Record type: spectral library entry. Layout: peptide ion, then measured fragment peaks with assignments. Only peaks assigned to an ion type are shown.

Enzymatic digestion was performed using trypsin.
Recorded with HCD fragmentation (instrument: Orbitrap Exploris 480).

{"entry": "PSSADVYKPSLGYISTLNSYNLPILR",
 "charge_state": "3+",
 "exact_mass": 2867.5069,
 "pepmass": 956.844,
 "peaks": [[136.075, 277, "Imm-Y"], [157.097, 148, "a2"], [167.081, 65, "b2-H2O"], [175.118, 202, "y1"], [185.092, 206, "b2"], [254.113, 92, "b3-H2O"], [272.124, 69, "b3"], [288.202, 61, "y2"], [292.165, 76, "int YK"], [325.150, 65, "b4-H2O"], [343.160, 81, "b4"], [440.176, 115, "b5-H2O"], [458.187, 321, "b5"], [481.312, 53, "y4-NH3"], [498.338, 614, "y4"], [518.260, 93, "int PSLGY"], [529.259, 54, "a6"], [539.245, 61, "b6-H2O"], [557.255, 203, "b6"], [611.422, 158, "y5"], [631.344, 98, "int PSLGYI"], [683.336, 148, "b13++"], [692.324, 57, "a7"], [702.306, 51, "b7-H2O"], [720.318, 221, "b7"], [725.465, 291, "y6"], [739.878, 103, "b14++"], [774.389, 53, "b15-H2O++"], [783.398, 62, "b15++"], [824.913, 66, "b16-H2O++"], [848.413, 165, "b8"], [888.528, 319, "y7"], [975.560, 463, "y8"], [1072.578, 144, "y9-NH3"], [1089.603, 1000, "y9"], [1145.579, 58, "b11"], [1303.734, 217, "y11"], [1365.666, 203, "b13"], [1373.743, 114, "y12-NH3"], [1390.766, 505, "y12"], [1478.750, 114, "b14"], [1503.850, 90, "y13"]]}
Conf.: 99%